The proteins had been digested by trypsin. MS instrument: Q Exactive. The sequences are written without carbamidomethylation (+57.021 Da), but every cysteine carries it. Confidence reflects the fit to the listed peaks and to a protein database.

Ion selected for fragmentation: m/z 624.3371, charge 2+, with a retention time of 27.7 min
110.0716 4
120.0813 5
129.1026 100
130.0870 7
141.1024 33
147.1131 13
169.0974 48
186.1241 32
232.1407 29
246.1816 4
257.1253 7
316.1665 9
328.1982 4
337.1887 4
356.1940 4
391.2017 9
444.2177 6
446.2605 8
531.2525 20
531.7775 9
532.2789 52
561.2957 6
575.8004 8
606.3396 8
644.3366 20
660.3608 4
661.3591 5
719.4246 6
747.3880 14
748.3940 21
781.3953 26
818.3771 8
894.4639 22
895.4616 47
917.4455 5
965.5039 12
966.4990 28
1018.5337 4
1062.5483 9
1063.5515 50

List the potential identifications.
GKPAFSVDEAVK (near certain)

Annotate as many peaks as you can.
147.1131 is y1; 246.1816 is y2; 446.2605 is y4; 561.2957 is y5; 660.3608 is y6; 747.3880 is y7; 894.4639 is y8; 965.5039 is y9; 1062.5483 is y10; 531.7775 is y10++; 186.1241 is b2; 129.1026 is y1-H2O; 130.0870 is y1-NH3; 169.0974 is b2-NH3; 337.1887 is b4-NH3; 316.1665 is int PAF; 120.0813 is imm F

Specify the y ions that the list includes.
y1, y2, y4, y5, y6, y7, y8, y9 and y10.

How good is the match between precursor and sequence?
Using the theoretical m/z of 624.3352, one obtains an error of +3.1 ppm.

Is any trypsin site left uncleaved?
None were missed.

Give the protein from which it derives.
Succinate--CoA ligase [ADP-forming] subunit beta (sucC, A0ABN5CS22, Burkholderia cepacia), residues 22 to 33; it is shared, with other genes numbering 1.